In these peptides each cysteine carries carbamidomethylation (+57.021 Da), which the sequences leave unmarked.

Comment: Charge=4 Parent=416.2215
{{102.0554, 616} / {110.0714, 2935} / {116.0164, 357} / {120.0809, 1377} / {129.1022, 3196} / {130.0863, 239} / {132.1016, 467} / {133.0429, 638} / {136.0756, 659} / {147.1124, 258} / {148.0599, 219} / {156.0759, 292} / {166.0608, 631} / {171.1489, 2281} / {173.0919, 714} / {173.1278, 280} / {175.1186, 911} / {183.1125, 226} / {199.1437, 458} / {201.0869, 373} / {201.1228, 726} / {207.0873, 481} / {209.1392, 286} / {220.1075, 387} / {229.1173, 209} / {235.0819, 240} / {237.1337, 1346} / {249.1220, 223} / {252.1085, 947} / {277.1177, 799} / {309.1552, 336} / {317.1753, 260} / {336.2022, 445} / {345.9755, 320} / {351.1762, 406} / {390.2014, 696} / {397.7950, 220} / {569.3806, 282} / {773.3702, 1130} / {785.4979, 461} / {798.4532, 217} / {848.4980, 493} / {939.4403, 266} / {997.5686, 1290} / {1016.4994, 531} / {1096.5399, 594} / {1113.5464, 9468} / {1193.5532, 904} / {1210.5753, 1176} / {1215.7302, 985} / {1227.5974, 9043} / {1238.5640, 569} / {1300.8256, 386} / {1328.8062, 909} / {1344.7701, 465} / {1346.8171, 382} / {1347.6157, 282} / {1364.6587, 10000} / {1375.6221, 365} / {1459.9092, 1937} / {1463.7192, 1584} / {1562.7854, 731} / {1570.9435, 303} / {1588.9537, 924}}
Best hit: VVVHNPSRPWWER (prob. 0.99)
Modifications: none
Calculated monoisotopic mass: 1660.8586 Da
Bonds covered: 8 of 12
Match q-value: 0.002
Order not shown by the fragments: S7-R8, P9-E12
Marked peaks: 175.1186 [y1], 773.3702 [y5], 1016.4994 [y7], 1113.5464 [y8], 1227.5974 [y9], 1364.6587 [y10], 1463.7192 [y11], 1562.7854 [y12], 199.1437 [b2], 1096.5399 [y8-NH3], 1210.5753 [y9-NH3], 1347.6157 [y10-NH3], 171.1489 [a2], 209.1392 [internal VH-CO], 237.1337 [internal VH], 252.1085 [internal HN], 336.2022 [internal VVH], 351.1762 [internal VHN], 102.0554 [Imm-E], 110.0714 [Imm-H]

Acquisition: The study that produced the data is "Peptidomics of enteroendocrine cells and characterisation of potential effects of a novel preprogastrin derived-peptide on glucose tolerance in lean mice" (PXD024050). This sample is of Mus musculus origin. Protease digestion: not performed. Note that the instrument was Q Exactive.